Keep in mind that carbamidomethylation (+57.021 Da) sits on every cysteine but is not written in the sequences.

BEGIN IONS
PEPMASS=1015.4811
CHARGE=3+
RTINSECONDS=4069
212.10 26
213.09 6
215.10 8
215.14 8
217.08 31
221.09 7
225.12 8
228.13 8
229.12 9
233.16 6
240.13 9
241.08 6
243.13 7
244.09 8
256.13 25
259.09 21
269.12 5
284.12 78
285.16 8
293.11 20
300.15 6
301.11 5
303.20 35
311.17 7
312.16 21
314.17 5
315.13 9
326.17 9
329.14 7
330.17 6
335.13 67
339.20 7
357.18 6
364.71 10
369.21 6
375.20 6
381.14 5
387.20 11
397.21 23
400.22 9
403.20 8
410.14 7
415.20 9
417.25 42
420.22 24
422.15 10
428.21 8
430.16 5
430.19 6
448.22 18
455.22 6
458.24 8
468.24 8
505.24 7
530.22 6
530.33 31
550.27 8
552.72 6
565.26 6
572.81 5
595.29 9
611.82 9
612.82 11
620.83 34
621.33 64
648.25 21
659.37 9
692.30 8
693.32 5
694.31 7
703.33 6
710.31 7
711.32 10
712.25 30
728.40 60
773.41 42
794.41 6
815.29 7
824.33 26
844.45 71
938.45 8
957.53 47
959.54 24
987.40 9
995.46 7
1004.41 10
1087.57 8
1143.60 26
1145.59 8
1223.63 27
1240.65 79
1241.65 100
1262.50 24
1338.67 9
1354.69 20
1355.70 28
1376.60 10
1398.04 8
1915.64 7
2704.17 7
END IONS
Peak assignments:
| m/z | ion |
|---|---|
| 303.20 | y3 +GVK |
| 417.25 | y4 +N |
| 530.33 | y5 +I |
| 659.37 | y6 +E |
| 773.41 | y7 +N |
| 844.45 | y8 +A |
| 957.53 | y9 +L |
| 1143.60 | y11 +GE |
| 1240.65 | y12 +P |
| 620.83 | y12 2+ |
| 1354.69 | y13 +N |
| 221.09 | b2 +YG |
| 335.13 | b3 +N |
| 448.22 | b4 +L |
| 595.29 | b5 +F |
| 710.31 | b6 +D |
| 1004.41 | b8 +MY |
| 1262.50 | b10 +EE |
| 400.22 | y4-NH3 |
| 1223.63 | y12-NH3 |
| 611.82 | y12-H2O 2+ |
| 692.30 | b6-H2O |
| 824.33 | b7-NH3 |
| 987.40 | b8-NH3 |
| 420.22 | a4 |
| 269.12 | NPG internal |
| 284.12 | PGE internal |
| 285.16 | GNL internal |
| 300.15 | GEL internal |
| 311.17 | VNP internal |
| 312.16 | ITD-H2O internal |
| 314.17 | ELA internal |
| 315.13 | ANE internal |
| 329.14 | DVN internal |
| 330.17 | ITD internal |
| 357.18 | NEI internal |
| 375.20 | NLF internal |
| 397.21 | PGEL internal |
| 410.14 | DMY internal |
| 422.15 | YEE internal |
| 428.21 | ELAN internal |
| 430.19 | TDVN internal |
| 468.24 | PGELA internal |
| 1241.65 | y12 isotope |
| 1355.70 | y13 isotope |
What it could be: {"YGNLFDMYEEITDVNPGELANEINGVK": "very strong"}
Modified residues: none
Monoisotopic mass: 3043.4121 Da
Bonds covered: 17 of 26
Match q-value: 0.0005
Measured neutral mass: 3043.421 Da
Residues whose order the peaks leave open: Y1-G2, M7-Y8, I11-V14, G17-E18, G25-K27

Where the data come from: The peptides come from proteins digested with trypsin. MS/MS on Q Exactive, fragmentation by HCD.